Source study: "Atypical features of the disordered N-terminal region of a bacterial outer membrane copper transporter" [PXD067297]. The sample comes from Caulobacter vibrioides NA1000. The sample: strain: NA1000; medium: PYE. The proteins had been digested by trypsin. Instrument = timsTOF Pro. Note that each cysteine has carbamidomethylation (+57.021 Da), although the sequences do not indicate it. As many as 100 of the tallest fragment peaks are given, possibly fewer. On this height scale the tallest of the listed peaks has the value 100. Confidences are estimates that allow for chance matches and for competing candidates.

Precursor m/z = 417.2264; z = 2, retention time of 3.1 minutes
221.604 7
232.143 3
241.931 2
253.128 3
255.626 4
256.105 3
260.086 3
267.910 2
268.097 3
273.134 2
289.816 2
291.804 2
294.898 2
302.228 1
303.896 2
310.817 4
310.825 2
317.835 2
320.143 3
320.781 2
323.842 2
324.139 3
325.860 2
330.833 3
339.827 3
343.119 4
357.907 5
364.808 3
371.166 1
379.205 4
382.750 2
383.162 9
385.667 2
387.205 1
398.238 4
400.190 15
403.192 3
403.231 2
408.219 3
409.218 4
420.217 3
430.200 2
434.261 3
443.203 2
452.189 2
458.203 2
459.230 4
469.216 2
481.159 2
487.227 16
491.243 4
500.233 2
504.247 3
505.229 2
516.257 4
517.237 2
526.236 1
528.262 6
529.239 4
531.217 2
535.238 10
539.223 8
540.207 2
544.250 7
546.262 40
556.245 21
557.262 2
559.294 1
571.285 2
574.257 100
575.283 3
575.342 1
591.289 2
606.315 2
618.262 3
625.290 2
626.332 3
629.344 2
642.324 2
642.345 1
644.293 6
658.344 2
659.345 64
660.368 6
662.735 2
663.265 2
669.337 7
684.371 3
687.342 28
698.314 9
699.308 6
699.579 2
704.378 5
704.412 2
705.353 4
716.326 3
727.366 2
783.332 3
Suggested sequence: ARGDSSLK
Confidence: fairly high, 90%
Also possible: n/a
Monoisotopic mass: 832.4403 Da | Precursor mass error: -2.4 ppm | Share of listed intensity explained: 54% | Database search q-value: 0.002 | Protein: Orotidine 5'-phosphate decarboxylase (pyrF, B8GXJ5) | Observed mass: 832.438 Da | Order not shown by the fragments: A1-R2, G3-D4
Fragment matches:
y4	434.261
y6	606.315
b4	400.190
b5	487.227
b6	574.257
b7	687.342
b5-H2O	469.216
b6-H2O	556.245
b7-H2O	669.337
a5	459.230
a6	546.262
a7	659.345
precursor-H2O++	408.219
int. GDS	260.086